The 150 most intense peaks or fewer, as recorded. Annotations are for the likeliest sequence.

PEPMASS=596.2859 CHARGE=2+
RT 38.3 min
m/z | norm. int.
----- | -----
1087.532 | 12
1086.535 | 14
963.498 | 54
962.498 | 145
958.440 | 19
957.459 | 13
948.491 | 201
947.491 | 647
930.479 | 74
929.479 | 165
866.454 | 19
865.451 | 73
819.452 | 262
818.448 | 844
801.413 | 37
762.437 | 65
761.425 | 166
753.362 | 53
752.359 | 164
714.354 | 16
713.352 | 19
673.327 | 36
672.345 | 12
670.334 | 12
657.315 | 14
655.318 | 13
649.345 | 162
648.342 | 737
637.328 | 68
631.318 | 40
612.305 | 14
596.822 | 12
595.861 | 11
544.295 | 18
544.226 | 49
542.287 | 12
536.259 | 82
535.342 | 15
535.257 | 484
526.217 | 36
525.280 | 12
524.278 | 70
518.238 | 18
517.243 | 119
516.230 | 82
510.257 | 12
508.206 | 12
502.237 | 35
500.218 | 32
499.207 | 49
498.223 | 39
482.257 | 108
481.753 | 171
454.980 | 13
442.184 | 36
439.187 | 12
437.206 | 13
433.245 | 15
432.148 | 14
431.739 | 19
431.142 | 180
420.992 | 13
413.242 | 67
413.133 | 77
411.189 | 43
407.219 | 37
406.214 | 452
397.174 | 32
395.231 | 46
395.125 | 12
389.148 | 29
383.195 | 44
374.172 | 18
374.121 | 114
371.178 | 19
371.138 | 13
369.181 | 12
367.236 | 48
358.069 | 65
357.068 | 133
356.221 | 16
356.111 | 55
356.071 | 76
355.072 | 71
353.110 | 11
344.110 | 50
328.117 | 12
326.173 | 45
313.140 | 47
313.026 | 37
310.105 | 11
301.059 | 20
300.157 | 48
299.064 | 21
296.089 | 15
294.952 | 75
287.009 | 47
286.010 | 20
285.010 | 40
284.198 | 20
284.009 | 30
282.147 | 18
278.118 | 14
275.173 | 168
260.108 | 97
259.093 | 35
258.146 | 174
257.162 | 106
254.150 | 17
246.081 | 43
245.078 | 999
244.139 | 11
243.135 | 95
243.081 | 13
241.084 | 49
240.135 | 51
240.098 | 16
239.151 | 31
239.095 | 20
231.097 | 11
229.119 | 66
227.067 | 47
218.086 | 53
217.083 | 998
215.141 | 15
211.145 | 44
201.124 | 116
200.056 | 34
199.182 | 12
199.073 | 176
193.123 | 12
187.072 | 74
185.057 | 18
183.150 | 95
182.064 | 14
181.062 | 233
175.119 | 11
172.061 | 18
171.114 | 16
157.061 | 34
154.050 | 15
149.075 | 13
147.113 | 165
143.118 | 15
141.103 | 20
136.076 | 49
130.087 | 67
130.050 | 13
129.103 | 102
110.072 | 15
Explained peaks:
245.078	b2
217.083	a2
818.448	y7
648.342	y5
947.491	y8
535.257	y4
406.214	y3
819.452	y7 isotope
948.491	y8 isotope
431.142	b4
258.146	y2-NH3
275.173	y2
761.425	y6
929.479	y8-H2O
147.113	y1
649.345	y5 isotope
517.243	y4-H2O
374.121	b3
257.162	y2-H2O
129.103	y1-H2O
260.108	internal-MQ
243.135	internal-LE
516.230	a5
536.259	y4 isotope
413.133	b4-H2O
930.479	y8-H2O isotope
187.072	internal-EG
130.087	y1-NH3
413.242	internal-EGLL
356.111	b3-H2O
218.086	a2 isotope
241.084	internal-EE-H2O
544.226	b5
300.157	internal-EGL
227.067	b2-H2O
246.081	b2 isotope
631.318	y5-NH3
407.219	y3 isotope
526.217	b5-H2O
502.237	internal-LEMQ
259.093	internal-EE
389.148	internal-EMQ
284.198	internal-GLL
282.147	internal-EGL-H2O
356.221	internal-LLE
171.114	internal-GL
143.118	internal-GL-CO
215.141	internal-LE-CO
432.148	b4 isotope
657.315	b6
371.138	internal-EMQ-H2O
231.097	internal-EE-CO
244.139	internal-LE isotope
Proposed sequence: DEEGLLEMQK - 0.99
Formula: C49H82N12O20S | Share of listed intensity explained: 69% | Taxon: Homo sapiens | Order taken from the database: D1-E2

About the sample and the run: Origin (species): Homo sapiens. For digestion, trypsin was used. Acquired with HCD fragmentation.